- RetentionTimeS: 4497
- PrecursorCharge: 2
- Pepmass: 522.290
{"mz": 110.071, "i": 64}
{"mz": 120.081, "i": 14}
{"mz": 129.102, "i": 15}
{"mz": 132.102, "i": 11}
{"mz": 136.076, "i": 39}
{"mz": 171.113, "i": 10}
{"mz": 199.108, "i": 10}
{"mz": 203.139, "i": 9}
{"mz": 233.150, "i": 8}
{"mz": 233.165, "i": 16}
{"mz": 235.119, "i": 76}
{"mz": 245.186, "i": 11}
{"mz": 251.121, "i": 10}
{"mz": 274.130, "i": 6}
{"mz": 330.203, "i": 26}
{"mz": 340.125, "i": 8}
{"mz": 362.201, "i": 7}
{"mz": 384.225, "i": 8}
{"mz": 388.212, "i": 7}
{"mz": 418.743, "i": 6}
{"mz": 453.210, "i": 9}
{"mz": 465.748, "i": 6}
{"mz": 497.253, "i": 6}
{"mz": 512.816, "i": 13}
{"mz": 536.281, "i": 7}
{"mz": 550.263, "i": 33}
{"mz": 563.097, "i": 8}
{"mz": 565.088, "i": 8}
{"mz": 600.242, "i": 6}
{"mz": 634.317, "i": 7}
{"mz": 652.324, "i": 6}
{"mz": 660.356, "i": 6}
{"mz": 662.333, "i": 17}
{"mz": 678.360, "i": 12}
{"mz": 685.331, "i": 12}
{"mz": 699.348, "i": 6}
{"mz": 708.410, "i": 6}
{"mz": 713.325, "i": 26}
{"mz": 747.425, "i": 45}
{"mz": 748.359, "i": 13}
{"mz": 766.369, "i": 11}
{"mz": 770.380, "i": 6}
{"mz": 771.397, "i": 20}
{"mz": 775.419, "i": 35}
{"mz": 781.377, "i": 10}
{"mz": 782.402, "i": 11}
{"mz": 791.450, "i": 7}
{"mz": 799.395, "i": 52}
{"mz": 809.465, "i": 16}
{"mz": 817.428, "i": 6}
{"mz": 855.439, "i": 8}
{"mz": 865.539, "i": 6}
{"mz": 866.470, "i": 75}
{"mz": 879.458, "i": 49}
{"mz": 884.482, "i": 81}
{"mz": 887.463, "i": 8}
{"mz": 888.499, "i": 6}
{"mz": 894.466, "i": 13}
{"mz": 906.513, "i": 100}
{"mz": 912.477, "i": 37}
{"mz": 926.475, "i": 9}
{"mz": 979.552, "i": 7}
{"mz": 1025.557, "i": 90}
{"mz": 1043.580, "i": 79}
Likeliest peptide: HPTGKMFIL [0.99]
PTMs: none; Molecular formula: C49H78N12O11S; Calculated monoisotopic mass: 1042.5634 Da; Bond coverage: 6 of 8; Observed mass: 1042.565 Da
Peak annotations: 132.102 (y1), 245.186 (y2), 708.410 (y6), 809.465 (y7), 906.513 (y8), 235.119 (b2), 652.324 (b6), 799.395 (b7), 912.477 (b8), 791.450 (y7-H2O), 888.499 (y8-H2O), 634.317 (b6-H2O), 781.377 (b7-H2O), 894.466 (b8-H2O), 771.397 (a7), 884.482 (a8), 384.225 (int. PTGK), 662.333 (int. PTGKMF), 110.071 (imm. H), 120.081 (imm. F)
Likely co-fragmented peptide: YPDSHLPTL/2 at m/z 521.76, with 233.150 (y2), 330.203 (y3), 600.242 (b5), 713.325 (b6), 782.402 (y7), 879.458 (y8)

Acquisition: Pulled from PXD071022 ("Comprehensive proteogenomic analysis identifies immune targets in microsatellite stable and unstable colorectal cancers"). Sample: Homo sapiens. Recorded for this sample: material: primary tumor tissue (rectum); clinical group: rectum adenocarcinoma; extract: HLA class I peptides (W6/32 immunoprecipitation). No digest: the peptides were measured without adding a protease. Spectra from Orbitrap Ascend.